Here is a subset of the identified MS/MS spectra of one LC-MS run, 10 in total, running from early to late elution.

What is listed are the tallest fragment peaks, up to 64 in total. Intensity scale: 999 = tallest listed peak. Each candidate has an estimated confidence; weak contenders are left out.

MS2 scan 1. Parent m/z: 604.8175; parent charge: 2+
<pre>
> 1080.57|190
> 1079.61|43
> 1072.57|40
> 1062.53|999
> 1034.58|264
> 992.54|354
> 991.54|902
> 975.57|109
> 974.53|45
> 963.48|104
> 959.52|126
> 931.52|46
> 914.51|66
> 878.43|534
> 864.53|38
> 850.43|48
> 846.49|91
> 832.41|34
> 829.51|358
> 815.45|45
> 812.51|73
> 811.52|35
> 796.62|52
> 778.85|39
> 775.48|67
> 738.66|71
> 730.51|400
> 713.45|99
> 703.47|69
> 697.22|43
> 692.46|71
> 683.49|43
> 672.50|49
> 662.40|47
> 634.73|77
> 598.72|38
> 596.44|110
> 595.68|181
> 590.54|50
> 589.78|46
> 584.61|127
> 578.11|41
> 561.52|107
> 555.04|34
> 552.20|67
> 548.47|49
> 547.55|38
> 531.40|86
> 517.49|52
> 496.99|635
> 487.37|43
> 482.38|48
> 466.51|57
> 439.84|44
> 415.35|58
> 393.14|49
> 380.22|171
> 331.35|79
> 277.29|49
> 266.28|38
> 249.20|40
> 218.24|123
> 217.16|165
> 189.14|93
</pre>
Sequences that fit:
#1 SEYVGRGELAK | 99%
Labelled peaks: a2 = 189.14, b2 = 217.16, y2 = 218.24, y3 = 331.35, b3 = 380.22, y8^2+ = 415.35, y9^2+ = 496.99, y5 = 517.49, y10^2+ = 561.52, precursor-H2O^2+ = 595.68, b6 = 692.46, y7-NH3 = 713.45, y7 = 730.51, y8-H2O = 811.52, y8-NH3 = 812.51, y8 = 829.51, a8 = 850.43, b8 = 878.43, y9-NH3 = 975.57, b9 = 991.54, a10 = 1034.58, b10 = 1062.53

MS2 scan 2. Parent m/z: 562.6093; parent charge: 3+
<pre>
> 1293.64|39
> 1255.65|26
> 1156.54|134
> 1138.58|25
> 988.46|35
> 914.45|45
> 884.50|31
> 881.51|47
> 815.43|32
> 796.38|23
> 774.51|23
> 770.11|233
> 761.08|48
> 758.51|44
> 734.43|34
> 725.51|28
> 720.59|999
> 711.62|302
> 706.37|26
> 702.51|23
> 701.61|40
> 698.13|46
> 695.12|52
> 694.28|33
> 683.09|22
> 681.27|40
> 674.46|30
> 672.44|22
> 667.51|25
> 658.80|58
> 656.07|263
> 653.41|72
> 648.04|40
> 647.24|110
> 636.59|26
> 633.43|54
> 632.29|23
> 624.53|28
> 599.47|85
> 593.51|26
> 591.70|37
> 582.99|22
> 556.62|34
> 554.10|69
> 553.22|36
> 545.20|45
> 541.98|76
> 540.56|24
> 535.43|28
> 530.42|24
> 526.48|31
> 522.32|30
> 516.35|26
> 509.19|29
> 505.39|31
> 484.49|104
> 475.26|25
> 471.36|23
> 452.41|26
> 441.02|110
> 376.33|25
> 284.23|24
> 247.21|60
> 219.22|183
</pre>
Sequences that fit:
#1 FVEIDDERETPAHK | 99%
Labelled peaks: a2 = 219.22, b2 = 247.21, y2 = 284.23, b3 = 376.33, y4 = 452.41, y8^2+ = 484.49, y9^2+ = 541.98, y5 = 553.22, y10^2+ = 599.47, y11-H2O^2+ or y11-NH3^2+ = 647.24, y11^2+ = 656.07, y12-H2O^2+ = 711.62, y12^2+ = 720.59, y13^2+ = 770.11

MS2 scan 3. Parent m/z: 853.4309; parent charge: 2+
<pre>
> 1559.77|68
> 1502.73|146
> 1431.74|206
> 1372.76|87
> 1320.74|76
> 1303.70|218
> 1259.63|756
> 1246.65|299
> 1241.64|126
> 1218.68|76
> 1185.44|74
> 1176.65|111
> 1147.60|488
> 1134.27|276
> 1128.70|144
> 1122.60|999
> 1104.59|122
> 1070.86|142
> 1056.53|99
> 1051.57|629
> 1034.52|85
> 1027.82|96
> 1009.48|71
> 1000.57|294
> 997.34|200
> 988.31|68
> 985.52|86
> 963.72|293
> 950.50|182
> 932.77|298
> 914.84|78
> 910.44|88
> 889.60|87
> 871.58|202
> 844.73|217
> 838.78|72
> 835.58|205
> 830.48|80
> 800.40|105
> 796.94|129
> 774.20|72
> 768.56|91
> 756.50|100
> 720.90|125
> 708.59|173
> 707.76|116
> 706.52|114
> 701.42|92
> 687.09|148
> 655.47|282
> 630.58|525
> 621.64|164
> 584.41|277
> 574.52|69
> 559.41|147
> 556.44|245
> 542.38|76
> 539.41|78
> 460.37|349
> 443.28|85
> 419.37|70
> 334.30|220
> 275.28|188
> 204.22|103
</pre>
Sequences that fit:
#1 LGYLHATDEFVGQAGK | 99%
Labelled peaks: y2 = 204.22, y3 = 275.28, b3 = 334.30, a4 = 419.37, y5-NH3 = 443.28, y5 = 460.37, y6-NH3 = 542.38, a5 = 556.44, y6 = 559.41, b10^2+ = 574.52, b5 = 584.41, y12^2+ = 630.58, b6 = 655.47, y13^2+ = 687.09, y7 = 706.52, b7 = 756.50, y14^2+ = 768.56, y15^2+ = 796.94, y8 = 835.58, precursor-H2O^2+ = 844.73, b8 = 871.58, y9 = 950.50, b9 = 1000.57, y10-NH3 = 1034.52, y10 = 1051.57, y11-H2O = 1104.59, y11 = 1122.60, b10 = 1147.60, a11 = 1218.68, y12-H2O = 1241.64, b11 = 1246.65, y12 = 1259.63, b12 = 1303.70, y13 = 1372.76, b13 = 1431.74, b14 = 1502.73, b15 = 1559.77

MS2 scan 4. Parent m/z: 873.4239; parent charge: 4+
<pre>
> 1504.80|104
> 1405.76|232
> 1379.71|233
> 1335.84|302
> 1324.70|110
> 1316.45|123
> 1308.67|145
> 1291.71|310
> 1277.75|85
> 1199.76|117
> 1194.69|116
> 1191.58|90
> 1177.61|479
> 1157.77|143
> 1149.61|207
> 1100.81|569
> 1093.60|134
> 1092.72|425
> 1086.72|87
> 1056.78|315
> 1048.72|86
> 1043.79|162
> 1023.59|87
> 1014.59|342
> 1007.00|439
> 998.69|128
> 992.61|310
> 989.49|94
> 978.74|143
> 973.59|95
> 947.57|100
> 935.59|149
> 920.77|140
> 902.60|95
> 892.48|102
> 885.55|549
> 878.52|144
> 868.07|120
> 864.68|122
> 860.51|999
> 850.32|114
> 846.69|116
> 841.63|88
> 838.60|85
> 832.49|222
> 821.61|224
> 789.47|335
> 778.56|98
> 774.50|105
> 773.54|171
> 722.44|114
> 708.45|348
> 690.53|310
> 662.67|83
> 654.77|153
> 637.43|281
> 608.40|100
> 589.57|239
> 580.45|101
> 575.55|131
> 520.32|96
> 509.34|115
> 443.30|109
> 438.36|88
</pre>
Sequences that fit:
#1 RPYDSAVAPGYMAVGDAAGHVNPTTGGGIAGAAYAGK | 99%
Labelled peaks: y4 = 438.36, y5 = 509.34, y6 = 580.45, b11^2+ = 589.57, y7 = 637.43, y8 = 708.45, b7 = 789.47, y9 or y18^2+ = 821.61, a8 = 832.49, y19^2+ = 850.32, b8 = 860.51, y10 = 878.52, y20^2+ = 885.55, y11 = 935.59, y22^2+ = 978.74, y12 = 992.61, y23^2+ = 1007.00, b10 = 1014.59, b21^2+ = 1043.79, y24^2+ = 1056.78, y13 = 1093.60, b22^2+ = 1100.81, y26^2+ = 1157.77, b11 = 1177.61, y14 = 1194.69, b24^2+ = 1199.76, y15 = 1291.71, b12 = 1308.67, y29^2+ = 1316.45, b28^2+ = 1335.84, b13 = 1379.71, y16 = 1405.76, y17 = 1504.80

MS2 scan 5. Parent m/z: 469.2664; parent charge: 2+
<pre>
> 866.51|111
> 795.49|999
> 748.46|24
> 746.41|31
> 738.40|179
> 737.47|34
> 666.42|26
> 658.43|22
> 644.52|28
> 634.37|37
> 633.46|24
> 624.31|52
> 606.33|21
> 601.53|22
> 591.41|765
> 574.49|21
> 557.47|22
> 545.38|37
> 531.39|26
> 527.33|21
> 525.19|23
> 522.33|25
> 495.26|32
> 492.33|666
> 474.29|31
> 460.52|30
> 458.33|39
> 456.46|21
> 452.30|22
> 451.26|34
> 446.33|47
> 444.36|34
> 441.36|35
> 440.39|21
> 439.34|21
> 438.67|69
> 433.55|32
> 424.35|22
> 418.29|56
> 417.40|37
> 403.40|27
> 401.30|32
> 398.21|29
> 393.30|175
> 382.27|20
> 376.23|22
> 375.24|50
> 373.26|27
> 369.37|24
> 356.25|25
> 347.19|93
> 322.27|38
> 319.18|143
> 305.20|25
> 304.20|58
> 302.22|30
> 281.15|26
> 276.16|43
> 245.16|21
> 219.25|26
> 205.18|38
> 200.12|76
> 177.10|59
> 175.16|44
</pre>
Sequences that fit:
#1 AAGFVVAFR | 99%
Labelled peaks: y1 = 175.16, b3 = 200.12, y2-H2O = 304.20, a4 = 319.18, y2 = 322.27, b4 = 347.19, y3-H2O = 375.24, y3 = 393.30, a5 = 418.29, b5 = 446.33, y4 = 492.33, b6-H2O = 527.33, b6 = 545.38, y5 = 591.41, y6 = 738.40, y7 = 795.49, y8 = 866.51

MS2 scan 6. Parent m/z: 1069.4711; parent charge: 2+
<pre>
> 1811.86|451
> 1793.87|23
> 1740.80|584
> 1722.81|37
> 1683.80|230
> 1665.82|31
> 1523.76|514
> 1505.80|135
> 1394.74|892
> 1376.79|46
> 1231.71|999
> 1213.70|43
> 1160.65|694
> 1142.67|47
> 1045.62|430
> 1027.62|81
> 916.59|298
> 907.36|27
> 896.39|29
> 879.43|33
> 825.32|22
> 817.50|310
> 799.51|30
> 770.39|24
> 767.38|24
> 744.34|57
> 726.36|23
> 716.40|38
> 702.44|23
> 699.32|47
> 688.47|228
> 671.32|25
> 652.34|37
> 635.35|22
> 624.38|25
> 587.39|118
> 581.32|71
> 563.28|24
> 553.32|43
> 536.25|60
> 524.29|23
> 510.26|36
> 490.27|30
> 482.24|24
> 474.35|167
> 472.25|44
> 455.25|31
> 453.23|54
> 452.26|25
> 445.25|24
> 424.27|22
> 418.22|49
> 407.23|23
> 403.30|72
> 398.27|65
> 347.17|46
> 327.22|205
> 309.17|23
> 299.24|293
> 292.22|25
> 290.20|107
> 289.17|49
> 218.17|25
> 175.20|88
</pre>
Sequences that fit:
#1 YYAGC(cam)EYADEVETLAIDR | 99%
Labelled peaks: y1 = 175.20, y2 = 290.20, a2 = 299.24, b2-H2O = 309.17, b2 = 327.22, b3 = 398.27, y3 = 403.30, b4 = 455.25, y4 = 474.35, y5 = 587.39, y6 = 688.47, a6 = 716.40, b6-H2O = 726.36, b6 = 744.34, y7-H2O = 799.51, y7 = 817.50, a7 = 879.43, b7 = 907.36, y8 = 916.59, y9-H2O = 1027.62, y9 = 1045.62, y10-H2O = 1142.67, y10 = 1160.65, y11-H2O = 1213.70, y11 = 1231.71, y12-H2O = 1376.79, y12 = 1394.74, y13-H2O = 1505.80, y13 = 1523.76, y14-H2O = 1665.82, y14 = 1683.80, y15-H2O = 1722.81, y15 = 1740.80, y16-H2O = 1793.87, y16 = 1811.86

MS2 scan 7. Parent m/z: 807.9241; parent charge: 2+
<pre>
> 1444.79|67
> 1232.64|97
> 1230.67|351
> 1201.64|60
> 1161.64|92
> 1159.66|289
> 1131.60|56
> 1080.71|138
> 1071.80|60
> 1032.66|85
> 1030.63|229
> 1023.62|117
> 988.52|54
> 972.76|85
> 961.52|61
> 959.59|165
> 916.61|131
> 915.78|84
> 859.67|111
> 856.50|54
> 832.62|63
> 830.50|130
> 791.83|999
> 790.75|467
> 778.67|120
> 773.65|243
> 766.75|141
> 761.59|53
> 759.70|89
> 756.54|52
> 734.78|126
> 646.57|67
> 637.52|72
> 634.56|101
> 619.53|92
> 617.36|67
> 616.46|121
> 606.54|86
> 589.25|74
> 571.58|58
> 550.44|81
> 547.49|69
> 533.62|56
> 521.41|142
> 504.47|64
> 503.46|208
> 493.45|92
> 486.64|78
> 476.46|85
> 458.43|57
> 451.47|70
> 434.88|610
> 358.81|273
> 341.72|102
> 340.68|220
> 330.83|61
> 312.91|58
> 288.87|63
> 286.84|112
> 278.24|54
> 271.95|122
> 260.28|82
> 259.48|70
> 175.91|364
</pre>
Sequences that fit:
#1 VADVAEAEALVSWVR | 90%
Labelled peaks: y4 = 547.49, y5 = 646.57, y7 = 830.50, b9 = 856.50, y8 = 959.59, y9 = 1030.63, y10 = 1159.66, y11 = 1230.67, y13 = 1444.79

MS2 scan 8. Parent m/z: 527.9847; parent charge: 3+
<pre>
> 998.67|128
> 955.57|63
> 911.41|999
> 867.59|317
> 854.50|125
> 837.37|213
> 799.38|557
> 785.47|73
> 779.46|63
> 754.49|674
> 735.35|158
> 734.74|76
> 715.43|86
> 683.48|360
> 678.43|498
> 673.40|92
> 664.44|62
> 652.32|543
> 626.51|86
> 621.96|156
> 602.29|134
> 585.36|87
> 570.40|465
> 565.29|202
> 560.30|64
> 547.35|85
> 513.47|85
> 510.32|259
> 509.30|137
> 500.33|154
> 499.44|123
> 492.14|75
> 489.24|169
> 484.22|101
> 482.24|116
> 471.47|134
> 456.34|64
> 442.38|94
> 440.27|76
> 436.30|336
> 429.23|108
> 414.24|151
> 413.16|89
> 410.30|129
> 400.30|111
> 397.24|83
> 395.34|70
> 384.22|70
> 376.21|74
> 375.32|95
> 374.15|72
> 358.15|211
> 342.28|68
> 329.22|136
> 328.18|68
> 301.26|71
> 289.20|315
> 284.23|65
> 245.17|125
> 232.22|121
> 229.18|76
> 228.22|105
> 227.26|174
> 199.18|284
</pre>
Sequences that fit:
#1 LLLDEMIALGIRPK | 99%
Labelled peaks: a2 = 199.18, b2 = 227.26, y6^2+ = 342.28, y3 = 400.30, y4 = 513.47, y5 = 570.40, y11^2+ = 621.96, y12^2+ = 678.43, y6 = 683.48, b6 = 715.43, y7 = 754.49, y8 = 867.59, y9 = 998.67

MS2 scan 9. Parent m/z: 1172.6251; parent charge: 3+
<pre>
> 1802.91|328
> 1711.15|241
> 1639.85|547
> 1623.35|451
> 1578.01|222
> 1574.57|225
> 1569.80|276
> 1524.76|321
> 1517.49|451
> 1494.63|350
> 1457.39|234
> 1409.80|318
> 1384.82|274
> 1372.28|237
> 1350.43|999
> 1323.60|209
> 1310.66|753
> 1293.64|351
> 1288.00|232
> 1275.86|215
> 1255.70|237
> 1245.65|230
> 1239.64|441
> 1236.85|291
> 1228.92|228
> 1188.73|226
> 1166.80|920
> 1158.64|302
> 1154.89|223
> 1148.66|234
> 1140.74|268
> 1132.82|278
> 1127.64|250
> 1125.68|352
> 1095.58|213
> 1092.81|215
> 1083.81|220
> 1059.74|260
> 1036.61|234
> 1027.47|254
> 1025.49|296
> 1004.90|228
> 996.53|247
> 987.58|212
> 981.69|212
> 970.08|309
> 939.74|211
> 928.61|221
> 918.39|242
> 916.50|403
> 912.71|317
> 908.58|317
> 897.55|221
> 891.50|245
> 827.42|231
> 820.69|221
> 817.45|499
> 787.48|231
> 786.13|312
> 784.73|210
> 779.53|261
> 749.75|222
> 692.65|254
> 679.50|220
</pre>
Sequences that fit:
#1 IVRDAFDIIHERTEENPVQILVTAVENAAPR | 90%
Labelled peaks: b17^3+ = 679.50, y21^3+ = 779.53, b7 = 817.45, y8 = 827.42, y9 = 928.61, b16^2+ = 970.08, b9-H2O = 1025.49, y10 = 1027.47, y11 = 1140.74, precursor-H2O^3+ = 1166.80, b20^2+ = 1188.73, b21^2+ = 1245.65, y23^2+ = 1293.64, y24^2+ = 1350.43, b26^2+ = 1494.63, y28^2+ = 1574.57, y15 = 1578.01

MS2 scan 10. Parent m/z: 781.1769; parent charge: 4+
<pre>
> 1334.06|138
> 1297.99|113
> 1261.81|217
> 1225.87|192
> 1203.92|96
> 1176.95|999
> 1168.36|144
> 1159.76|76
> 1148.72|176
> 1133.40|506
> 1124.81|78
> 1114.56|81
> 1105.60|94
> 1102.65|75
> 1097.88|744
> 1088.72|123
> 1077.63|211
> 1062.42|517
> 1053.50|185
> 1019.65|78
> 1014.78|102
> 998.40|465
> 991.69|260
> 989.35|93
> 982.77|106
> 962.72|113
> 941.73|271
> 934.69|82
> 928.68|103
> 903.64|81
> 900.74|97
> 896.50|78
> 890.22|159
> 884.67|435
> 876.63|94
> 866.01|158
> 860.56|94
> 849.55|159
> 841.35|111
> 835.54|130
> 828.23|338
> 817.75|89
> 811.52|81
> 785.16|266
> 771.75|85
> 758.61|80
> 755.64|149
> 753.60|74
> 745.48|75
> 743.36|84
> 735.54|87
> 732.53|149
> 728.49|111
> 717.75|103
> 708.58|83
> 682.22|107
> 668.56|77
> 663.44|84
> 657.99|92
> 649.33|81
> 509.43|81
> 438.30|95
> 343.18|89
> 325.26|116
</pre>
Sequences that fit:
#1 GALTIAGSVSAAQNLISTLKAETSLYETRR | 90%
Labelled peaks: b4-H2O = 325.26, b4 = 343.18, b5-H2O = 438.30, y18^3+ = 708.58, y14^2+ or b18^2+ = 828.23, y24^3+ = 866.01, y15^2+ = 884.67, b11 = 928.68, y17^2+ = 998.40, y18^2+ = 1062.42, y19^2+ = 1097.88, y20^2+ = 1133.40, y21^2+ = 1176.95, y25^2+ = 1334.06

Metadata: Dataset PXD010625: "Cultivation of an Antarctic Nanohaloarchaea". Sample conditions: run type: fraction series; organism: Candidatus Nanohaloarchaeum antarcticus with Halorubrum lacusprofundi (enrichment co-culture); material: cells (whole cell protein extract); extract: SDS-PAGE gel slice, in-gel trypsin digest; fraction: gel slice below 52 kDa. Digested with trypsin. The measurements were made on Orbitrap Fusion Lumos. The fragment scans are low resolution (about ±0.5 m/z).